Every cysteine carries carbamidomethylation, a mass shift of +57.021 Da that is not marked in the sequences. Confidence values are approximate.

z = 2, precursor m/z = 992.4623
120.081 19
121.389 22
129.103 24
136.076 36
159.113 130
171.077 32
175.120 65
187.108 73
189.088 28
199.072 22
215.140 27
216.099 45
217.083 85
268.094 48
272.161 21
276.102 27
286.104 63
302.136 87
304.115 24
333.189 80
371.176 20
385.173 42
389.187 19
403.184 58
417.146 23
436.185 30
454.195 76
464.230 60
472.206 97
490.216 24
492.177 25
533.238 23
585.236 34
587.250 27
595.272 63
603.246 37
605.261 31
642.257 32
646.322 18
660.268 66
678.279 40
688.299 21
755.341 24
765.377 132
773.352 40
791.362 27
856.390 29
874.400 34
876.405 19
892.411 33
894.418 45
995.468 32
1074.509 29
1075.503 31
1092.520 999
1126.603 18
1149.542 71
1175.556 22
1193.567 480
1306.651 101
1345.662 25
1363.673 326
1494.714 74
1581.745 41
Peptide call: SVDTSMGLTPTEGLMMGTR (prob. 99%)
Modified residues: none
Formula: C80H138N22O30S3
Calculated mass: 1982.9111 Da
Precursor mass error: -0.5 ppm
Bond coverage: 15 of 18
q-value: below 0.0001
Measured neutral mass: 1982.910 Da
Order taken from the database: S1-V2, G13-L14, G17-T18
Fragment annotation:
120.081 19 unknown
121.389 22 unknown
129.103 24 unknown
136.076 36 unknown
159.113 130 a_2
171.077 32 int(TS-18)
175.120 65 y_1
187.108 73 b_2
189.088 28 int(TS)
199.072 22 int(DT-18)
215.140 27 int(LT)
216.099 45 unknown
217.083 85 int(DT)
268.094 48 unknown
272.161 21 int(GLT)
276.102 27 int(SMG)
286.104 63 int(DTS-18)
302.136 87 b_3
304.115 24 int(DTS)
333.189 80 y_3
371.176 20 unknown
385.173 42 b_4-18
389.187 19 int(SMGL)
403.184 58 b_4
417.146 23 unknown
436.185 30 unknown
454.195 76 unknown
464.230 60 y_4
472.206 97 b_5-18
490.216 24 b_5
492.177 25 unknown
533.238 23 unknown
585.236 34 unknown
587.250 27 unknown
595.272 63 y_5
603.246 37 b_6-18
605.261 31 unknown
642.257 32 unknown
646.322 18 unknown
660.268 66 b_7-18
678.279 40 b_7
688.299 21 unknown
755.341 24 unknown
765.377 132 y_7
773.352 40 b_8-18
791.362 27 b_8
856.390 29 unknown
874.400 34 b_9-18
876.405 19 y_8-18
892.411 33 b_9
894.418 45 y_8
995.468 32 y_9
1074.509 29 y_10-18
1075.503 31 y_10-17
1092.520 999 y_10
1126.603 18 unknown
1149.542 71 unknown
1175.556 22 y_11-18
1193.567 480 y_11
1306.651 101 y_12
1345.662 25 y_13-18
1363.673 326 y_13
1494.714 74 y_14
1581.745 41 y_15

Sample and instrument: Sample details: organism: mouse cecal microbiota; treatment: 100% U-13C glucose labelling; medium: deoxygenated M9 medium with 0.3 g/L sodium thioglycolate; setting: anaerobic incubation. The protein sample was treated with trypsin for digestion. Data were collected with HCD fragmentation on Orbitrap Fusion Lumos.